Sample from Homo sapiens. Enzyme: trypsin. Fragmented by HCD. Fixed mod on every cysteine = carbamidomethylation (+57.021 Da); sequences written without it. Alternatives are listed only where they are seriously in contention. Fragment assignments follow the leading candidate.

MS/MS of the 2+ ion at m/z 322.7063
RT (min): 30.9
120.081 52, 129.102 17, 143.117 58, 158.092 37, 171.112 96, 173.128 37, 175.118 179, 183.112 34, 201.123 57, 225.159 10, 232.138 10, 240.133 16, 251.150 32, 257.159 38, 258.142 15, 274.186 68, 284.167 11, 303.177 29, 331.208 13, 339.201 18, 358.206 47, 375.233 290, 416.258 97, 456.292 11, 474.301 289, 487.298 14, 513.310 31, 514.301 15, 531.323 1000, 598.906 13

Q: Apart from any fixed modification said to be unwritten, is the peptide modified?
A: No, there is none to report.

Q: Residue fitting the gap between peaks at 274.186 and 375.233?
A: They sit 101.047 apart, and that matches threonine (T) (residue mass 101.048).

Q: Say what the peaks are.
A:
- a2, 143.117
- y1-NH3, 158.092
- b2, 171.112
- int VT-CO, 173.128
- y1, 175.118
- int VT-H2O, 183.112
- int VT, 201.123
- int GVT-H2O, 240.133
- y2-NH3, 257.159
- int GVT, 258.142
- y2, 274.186
- y3-NH3, 358.206
- y3, 375.233
- y4-H2O, 456.292
- y4, 474.301
- y5-H2O, 513.310
- y5-NH3, 514.301
- y5, 531.323

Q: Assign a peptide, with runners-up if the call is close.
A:
1. LGVTVR (very high, 99%)

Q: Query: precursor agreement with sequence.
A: Using the theoretical m/z of 322.7081, one obtains an error of -5.7 ppm.

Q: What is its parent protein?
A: Actin-related protein 2 (ACTR2, P61160), residues 389 to 394.